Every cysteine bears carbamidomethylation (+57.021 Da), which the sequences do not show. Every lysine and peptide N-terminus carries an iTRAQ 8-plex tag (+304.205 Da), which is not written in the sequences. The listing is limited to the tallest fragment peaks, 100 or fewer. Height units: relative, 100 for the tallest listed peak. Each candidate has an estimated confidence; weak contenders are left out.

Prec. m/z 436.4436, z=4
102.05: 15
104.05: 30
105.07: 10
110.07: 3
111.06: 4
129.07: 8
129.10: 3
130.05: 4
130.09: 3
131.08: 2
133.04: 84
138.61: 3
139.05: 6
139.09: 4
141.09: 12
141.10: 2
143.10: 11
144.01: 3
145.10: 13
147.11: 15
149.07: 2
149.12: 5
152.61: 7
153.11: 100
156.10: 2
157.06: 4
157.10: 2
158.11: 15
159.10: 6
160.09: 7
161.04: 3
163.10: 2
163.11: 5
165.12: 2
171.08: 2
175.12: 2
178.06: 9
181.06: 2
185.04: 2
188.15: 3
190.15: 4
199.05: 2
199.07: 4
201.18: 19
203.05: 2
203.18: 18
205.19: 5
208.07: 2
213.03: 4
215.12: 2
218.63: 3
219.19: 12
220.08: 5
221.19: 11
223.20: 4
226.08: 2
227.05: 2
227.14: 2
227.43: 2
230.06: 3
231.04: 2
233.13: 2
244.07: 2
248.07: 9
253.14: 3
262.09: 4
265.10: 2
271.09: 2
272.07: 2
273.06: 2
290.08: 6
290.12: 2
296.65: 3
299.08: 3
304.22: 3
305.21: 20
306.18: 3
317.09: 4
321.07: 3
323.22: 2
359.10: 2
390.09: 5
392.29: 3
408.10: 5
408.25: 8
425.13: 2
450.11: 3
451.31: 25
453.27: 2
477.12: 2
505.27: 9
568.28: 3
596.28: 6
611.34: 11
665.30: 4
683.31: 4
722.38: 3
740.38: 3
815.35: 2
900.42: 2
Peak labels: 102.05 [imm(E)], 104.05 [imm(M)], 133.04 [imm(C(cam))], 306.18 [y2^2+], 408.25 [a1], 451.31 [y1], 568.28 [a2], 596.28 [b2], 611.34 [y2], 665.30 [b3-H2O], 683.31 [b3], 722.38 [y3-H2O], 740.38 [y3], 900.42 [y4]
Best candidate: MCSCCECK
Conf.: probable
Runners-up: -
Modifications: only the fixed ones | Formula: C53[13C]14H115N19[15N]2O22S5 | Mass error: -5.0 ppm | Protein: Collagen alpha-1(VI) chain (COL6A2, A0A8C2QVZ1) | Protein positions: 603-610 | Organism: Capra hircus | Observed mass: 1741.745 Da | Residues the ladder does not order: M1-C2

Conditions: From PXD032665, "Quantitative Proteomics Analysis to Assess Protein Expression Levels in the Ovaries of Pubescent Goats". The sample derives from Capra hircus. Experimental condition: strain: Anhui white goat; material: ovary; itraq mix: prepubertal and pubertal ovaries. Digested with trypsin. The measurements were made on Q Exactive HF.